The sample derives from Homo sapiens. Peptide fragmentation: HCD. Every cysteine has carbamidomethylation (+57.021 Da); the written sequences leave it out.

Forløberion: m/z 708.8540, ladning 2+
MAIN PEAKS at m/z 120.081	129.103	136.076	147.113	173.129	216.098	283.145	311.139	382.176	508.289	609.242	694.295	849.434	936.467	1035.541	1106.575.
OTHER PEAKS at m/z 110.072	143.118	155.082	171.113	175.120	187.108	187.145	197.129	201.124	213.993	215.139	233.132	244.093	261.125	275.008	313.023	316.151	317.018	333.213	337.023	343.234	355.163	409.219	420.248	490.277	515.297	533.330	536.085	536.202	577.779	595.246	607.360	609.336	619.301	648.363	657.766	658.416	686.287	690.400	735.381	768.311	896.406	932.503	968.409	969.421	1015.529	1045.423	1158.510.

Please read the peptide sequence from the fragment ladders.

With a charge of 2+, the precursor at m/z 708.8540 amounts to 1415.693 Da as a neutral molecule.

With water plus a proton (19.018) as the starting point, the y ladder from the C-terminus reads:
y1 147.113: +128.095 = K
y3 333.213: +186.100 = a mass that would fit S + V
y4 420.248: +87.035 = S
y5 533.330: +113.082 = L/I
y6 648.363: +115.033 = D
y7 735.381: +87.018 = S
y8 849.434: +114.053 = N
y9 936.467: +87.033 = S
y10 1035.541: +99.074 = V
y11 1106.575: +71.034 = A
Remaining mass between the last y ion and MH+: 310.13 = a mass that would fit F + Y

b ions read from the N-terminal end; the starting point is a proton (1.007):
b2 311.139: +310.132 = a mass that would fit F + Y
b3 382.176: +71.037 = A

That gives [310.132 Da]AVSNSDLS[186.100 Da]K; these steps do not settle the rest. L is written for L/I.

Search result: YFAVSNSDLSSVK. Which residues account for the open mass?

- YF: calculated 310.132, observed 310.132
- SV: calculated 186.100, observed 186.100
Its calculated mass is 1415.693 Da, and the precursor gives 1415.693.

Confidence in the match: very strong
Ion assignments:
ion	m/z
y_9	936.467
a_2	283.145
b_2	311.139
b_3	382.176
y_11	1106.575
imm Y	136.076
y_10	1035.541
y_8	849.434
internal LS-28	173.129
imm F	120.081
y_1-18	129.103
y_1	147.113
internal SDL	316.151
y_5	533.330
internal LS	201.124
internal VS	187.108
y_7	735.381
internal AV-28	143.118
y_4	420.248
y_6	648.363
y_3	333.213
internal AV	171.113